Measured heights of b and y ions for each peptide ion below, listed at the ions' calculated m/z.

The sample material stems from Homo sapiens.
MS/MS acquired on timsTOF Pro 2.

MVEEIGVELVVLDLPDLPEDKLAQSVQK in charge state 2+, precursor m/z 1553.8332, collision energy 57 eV
901.547 <0.50> y8 | 1000.502 <0.25> b9 | 1099.570 <0.45> b10 | 1145.616 <0.64> y10 | 1311.723 <0.32> b12 | 1355.753 <0.23> y12 | 1426.750 <0.23> b13 | 1539.834 <1.00> b14
1567.833 <0.52> y14

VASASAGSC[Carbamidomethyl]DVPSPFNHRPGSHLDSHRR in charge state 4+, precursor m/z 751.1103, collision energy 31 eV
258.145 <1.00> b3 | 278.159 <0.66> y4++ | 329.182 <0.44> b4 | 335.673 <0.53> y5++ | 416.214 <0.37> b5 | 487.251 <0.25> b6 | 544.273 <0.19> b7 | 555.311 <0.24> y4
581.297 <0.24> y10++ | 631.305 <0.56> b8 | 906.959 <0.66> y15++ | 999.002 <0.49> y17++ | 1005.431 <0.10> b11 | 1110.006 <0.41> b22++

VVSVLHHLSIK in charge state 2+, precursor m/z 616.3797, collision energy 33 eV
597.372 <0.96> y5 | 635.388 <0.24> b6 | 734.431 <1.00> y6 | 772.446 <0.84> b7 | 972.562 <0.47> b9 | 1033.615 <0.49> y9

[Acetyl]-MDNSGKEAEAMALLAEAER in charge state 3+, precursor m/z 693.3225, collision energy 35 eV
289.085 <0.04> b2 | 304.162 <0.17> y2 | 375.199 <0.14> y3 | 403.128 <0.09> b3 | 438.182 <0.40> b8++ | 490.160 <0.04> b4 | 502.266 <0.24> y9++ | 502.703 <0.05> b9++
504.241 <0.16> y4 | 538.222 <0.46> b10++ | 547.182 <0.34> b5 | 575.278 <1.00> y5 | 603.742 <0.24> b11++ | 639.260 <0.14> b12++ | 675.277 <0.22> b6 | 688.362 <0.50> y6
695.802 <0.13> b13++ | 801.446 <0.17> y7 | 804.319 <0.19> b7 | 838.420 <0.19> y16++ | 872.484 <0.05> y8 | 875.356 <0.22> b8 | 952.955 <0.09> y18++ | 1003.524 <0.26> y9
1004.399 <0.27> b9 | 1074.561 <0.16> y10 | 1075.436 <0.22> b10 | 1206.477 <0.10> b11 | 1277.514 <0.13> b12

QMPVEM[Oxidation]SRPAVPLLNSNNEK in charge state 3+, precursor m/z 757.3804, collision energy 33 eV
260.106 <0.30> b2 | 353.162 <0.35> y6++ | 488.223 <0.17> b8++ | 514.772 <0.22> y9++ | 564.306 <0.17> y10++ | 591.273 <0.12> y5 | 621.802 <0.22> b11++ | 705.316 <0.32> y6
769.918 <0.40> y14++ | 818.400 <0.24> y7 | 907.957 <0.15> y16++ | 931.484 <0.22> y8 | 957.491 <0.25> y17++ | 997.993 <0.18> b18++ | 1006.018 <1.00> y18++ | 1028.537 <0.22> y9
1062.514 <0.14> b19++ | 1071.538 <0.41> y19++ | 1127.605 <0.17> y10 | 1242.597 <0.06> b11 | 1295.695 <0.05> y12 | 1339.650 <0.05> b12

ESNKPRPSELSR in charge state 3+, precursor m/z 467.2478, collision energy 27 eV
217.082 <0.56> b2 | 296.158 <0.68> y5++ | 375.235 <0.35> y3 | 504.278 <0.47> y4 | 556.273 <1.00> b5 | 591.310 <0.52> y5 | 592.331 <0.16> y10++

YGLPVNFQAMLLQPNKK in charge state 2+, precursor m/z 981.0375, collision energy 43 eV
486.303 <0.49> y4 | 530.297 <0.58> b5 | 614.362 <0.51> y5 | 1042.608 <0.98> y9 | 1170.666 <1.00> y10